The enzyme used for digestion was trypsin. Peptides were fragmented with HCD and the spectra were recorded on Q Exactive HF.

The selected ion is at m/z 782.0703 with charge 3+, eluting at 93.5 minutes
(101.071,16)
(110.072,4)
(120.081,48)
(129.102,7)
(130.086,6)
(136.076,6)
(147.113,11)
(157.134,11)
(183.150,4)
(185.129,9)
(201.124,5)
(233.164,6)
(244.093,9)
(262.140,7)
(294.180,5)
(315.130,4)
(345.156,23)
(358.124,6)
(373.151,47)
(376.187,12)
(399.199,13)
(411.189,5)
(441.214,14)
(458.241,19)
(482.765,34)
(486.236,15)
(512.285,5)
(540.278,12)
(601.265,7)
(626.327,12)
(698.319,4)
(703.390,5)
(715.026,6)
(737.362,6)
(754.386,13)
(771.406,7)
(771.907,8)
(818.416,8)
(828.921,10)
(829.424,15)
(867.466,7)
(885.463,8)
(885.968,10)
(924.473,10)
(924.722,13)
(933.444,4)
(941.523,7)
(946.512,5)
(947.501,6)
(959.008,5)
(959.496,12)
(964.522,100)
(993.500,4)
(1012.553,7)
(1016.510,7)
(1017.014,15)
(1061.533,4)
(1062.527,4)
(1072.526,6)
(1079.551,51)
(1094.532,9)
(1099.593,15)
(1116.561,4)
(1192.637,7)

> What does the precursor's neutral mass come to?
A neutral mass of 2343.189 Da follows from (m/z − 1.00728) × 3.

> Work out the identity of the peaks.
* 101.07 = Q immonium
* 120.08 = F immonium
* 129.10 = y1-H2O
* 130.09 = y1-NH3
* 136.08 = Y immonium
* 147.11 = y1
* 157.13 = a2
* 185.13 = b2
* 294.18 = y2
* 315.13 = int. AQD
* 376.19 = int. DFL
* 411.19 = b4-NH3
* 771.41 = y13²⁺
* 771.91 = y13²⁺ isotope
* 828.92 = y14²⁺
* 829.42 = y14²⁺ isotope
* 885.46 = y15²⁺
* 885.97 = y15²⁺ isotope
* 941.52 = y7
* 959.01 = y16²⁺
* 1012.55 = y8
* 1016.51 = y17²⁺
* 1017.01 = b18-H2O²⁺
* 1099.59 = y9

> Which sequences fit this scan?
{"LAQDFLDSQNLSAYNTRLFK": 0.99}

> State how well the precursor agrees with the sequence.
Calculation gives m/z 782.0692, hence an error of +1.3 ppm.

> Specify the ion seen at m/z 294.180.
Ion: y2. m/z: 294.180. Corresponds to the last 2 residues (FK), charge 1+.